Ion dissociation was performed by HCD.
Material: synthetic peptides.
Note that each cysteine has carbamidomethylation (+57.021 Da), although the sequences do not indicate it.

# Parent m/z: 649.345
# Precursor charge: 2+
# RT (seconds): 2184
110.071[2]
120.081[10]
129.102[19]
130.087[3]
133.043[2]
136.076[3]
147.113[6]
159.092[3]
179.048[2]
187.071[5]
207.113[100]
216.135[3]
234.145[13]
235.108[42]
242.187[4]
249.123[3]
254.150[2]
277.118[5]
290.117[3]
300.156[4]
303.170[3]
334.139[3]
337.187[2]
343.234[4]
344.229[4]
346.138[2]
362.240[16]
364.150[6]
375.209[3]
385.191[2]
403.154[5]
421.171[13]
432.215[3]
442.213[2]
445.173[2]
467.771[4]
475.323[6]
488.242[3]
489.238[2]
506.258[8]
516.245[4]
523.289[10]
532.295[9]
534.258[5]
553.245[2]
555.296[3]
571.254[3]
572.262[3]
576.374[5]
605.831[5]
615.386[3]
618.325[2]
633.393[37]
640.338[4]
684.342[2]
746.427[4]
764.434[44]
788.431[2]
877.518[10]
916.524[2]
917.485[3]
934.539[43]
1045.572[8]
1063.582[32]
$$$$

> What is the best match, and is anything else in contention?
SFEGLMGTIKSK, secure

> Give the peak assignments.
120.081 (imm F); 129.102 (y1-H2O); 130.087 (y1-NH3); 147.113 (y1); 187.071 (int. EG); 207.113 (a2); 216.135 (y2-H2O); 234.145 (y2); 235.108 (b2); 242.187 (int. IK); 249.123 (int. FE-CO); 277.118 (int. FE); 290.117 (int. MGT); 300.156 (int. EGL); 334.139 (int. FEG); 343.234 (int. TIK); 344.229 (y3-H2O); 346.138 (b3-H2O); 362.240 (y3); 364.150 (b3); 421.171 (b4); 467.771 (y9(2+)); 475.323 (y4); 506.258 (a5); 516.245 (b5-H2O); 523.289 (y10-H2O(2+)); 532.295 (y10(2+)); 534.258 (b5); 576.374 (y5); 605.831 (y11(2+)); 615.386 (y6-H2O); 633.393 (y6); 640.338 (prec-H2O(2+)); 746.427 (y7-H2O); 764.434 (y7); 877.518 (y8); 916.524 (y9-H2O); 934.539 (y9); 1045.572 (y10-H2O); 1063.582 (y10)

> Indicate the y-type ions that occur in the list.
y1, y2, y3, y4, y5, y6, y7, y8, y9, y10 and y11.

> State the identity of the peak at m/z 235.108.
Ion: b2. m/z: 235.108. Corresponds to the first 2 residues (SF), charge 1+.